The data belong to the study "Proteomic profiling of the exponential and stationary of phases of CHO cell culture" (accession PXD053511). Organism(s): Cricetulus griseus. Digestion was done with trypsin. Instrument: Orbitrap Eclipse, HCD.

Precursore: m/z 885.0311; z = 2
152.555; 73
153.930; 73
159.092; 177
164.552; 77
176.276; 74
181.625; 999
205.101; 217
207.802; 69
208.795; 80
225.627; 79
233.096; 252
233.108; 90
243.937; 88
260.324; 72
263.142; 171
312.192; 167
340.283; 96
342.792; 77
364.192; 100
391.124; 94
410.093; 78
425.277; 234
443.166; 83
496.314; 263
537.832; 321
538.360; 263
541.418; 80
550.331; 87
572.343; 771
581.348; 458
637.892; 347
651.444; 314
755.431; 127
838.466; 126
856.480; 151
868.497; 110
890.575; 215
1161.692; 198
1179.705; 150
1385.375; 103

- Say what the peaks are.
  263.142 [y2+]; 312.192 [b3+]; 364.192 [y3+]; 425.277 [b4+]; 538.360 [b5+]; 572.343 [y5-H2O+]; 651.444 [b6+]; 890.575 [b9+]; 1161.692 [b12-H2O+]; 1179.705 [b12+]

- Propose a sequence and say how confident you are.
  1) TPIIIIPAATTSLITML - 99%

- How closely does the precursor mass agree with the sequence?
  The calculated m/z is 885.0283, so the error is +3.2 ppm.

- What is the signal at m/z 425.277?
  m/z 425.277 corresponds to b4+, i.e. the first 4 residues (TPII), charge 1+.

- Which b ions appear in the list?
  b3, b4, b5, b6, b9 and b12.